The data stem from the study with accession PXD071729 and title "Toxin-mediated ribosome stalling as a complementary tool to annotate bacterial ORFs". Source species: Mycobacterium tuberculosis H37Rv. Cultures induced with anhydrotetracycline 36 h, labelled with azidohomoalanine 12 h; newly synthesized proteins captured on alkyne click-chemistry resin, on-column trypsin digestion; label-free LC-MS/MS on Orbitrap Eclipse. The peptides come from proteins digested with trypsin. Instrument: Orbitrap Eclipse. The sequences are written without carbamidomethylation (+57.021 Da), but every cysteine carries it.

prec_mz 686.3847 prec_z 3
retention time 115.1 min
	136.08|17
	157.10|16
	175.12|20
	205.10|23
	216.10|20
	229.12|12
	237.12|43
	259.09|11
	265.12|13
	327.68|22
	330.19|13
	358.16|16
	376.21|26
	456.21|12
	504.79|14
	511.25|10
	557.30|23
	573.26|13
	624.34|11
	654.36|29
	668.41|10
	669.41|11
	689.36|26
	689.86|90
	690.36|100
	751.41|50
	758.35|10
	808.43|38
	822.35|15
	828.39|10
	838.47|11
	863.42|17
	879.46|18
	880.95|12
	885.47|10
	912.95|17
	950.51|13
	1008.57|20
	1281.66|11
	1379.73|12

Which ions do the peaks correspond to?
751.41 y7, 808.43 y8, 654.36 y6, 376.21 y7++, 557.30 y5, 327.68 y6++, 1008.57 b10, 175.12 y1, 879.46 y9, 950.51 y10, 838.47 b8, 624.34 b6, 511.25 b5

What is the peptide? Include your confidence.
LPDNALITLGVAAGPPPTPSR - 98%